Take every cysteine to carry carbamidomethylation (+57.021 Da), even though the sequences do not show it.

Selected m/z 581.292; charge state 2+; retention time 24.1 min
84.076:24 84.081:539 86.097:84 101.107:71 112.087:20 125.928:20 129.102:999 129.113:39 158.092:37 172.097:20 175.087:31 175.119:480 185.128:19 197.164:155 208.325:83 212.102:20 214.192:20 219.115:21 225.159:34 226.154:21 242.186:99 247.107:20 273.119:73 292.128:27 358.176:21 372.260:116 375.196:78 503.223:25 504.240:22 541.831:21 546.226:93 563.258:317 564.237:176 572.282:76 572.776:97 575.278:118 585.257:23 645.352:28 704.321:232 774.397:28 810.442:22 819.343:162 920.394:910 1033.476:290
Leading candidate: KITDEAEAER [high]
Modified residues: none
Formula: C47H80N14O20
Calculated monoisotopic mass: 1160.5673 Da
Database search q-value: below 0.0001
Taxon: Amycolatopsis mediterranei
Measured neutral mass: 1160.569 Da
Annotation: 84.081 -> immonium K-NH3 | 86.097 -> immonium L/I | 101.107 -> a1 | 112.087 -> immonium R-NH3 | 129.113 -> immonium R | 158.092 -> y1-NH3 | 175.119 -> y1 | 214.192 -> a2 | 225.159 -> b2-NH3 | 242.186 -> b2 | 375.196 -> y3 | 504.240 -> y4 | 572.282 -> parent-H2O^2 | 572.776 -> parent-NH3^2 | 575.278 -> y5 | 704.321 -> y6 | 819.343 -> y7 | 920.394 -> y8 | 1033.476 -> y9

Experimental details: The sample under study is from Amycolatopsis mediterranei S699. Sample conditions: material: cells. The protease here was trypsin. What were the spectra measured on? Q Exactive.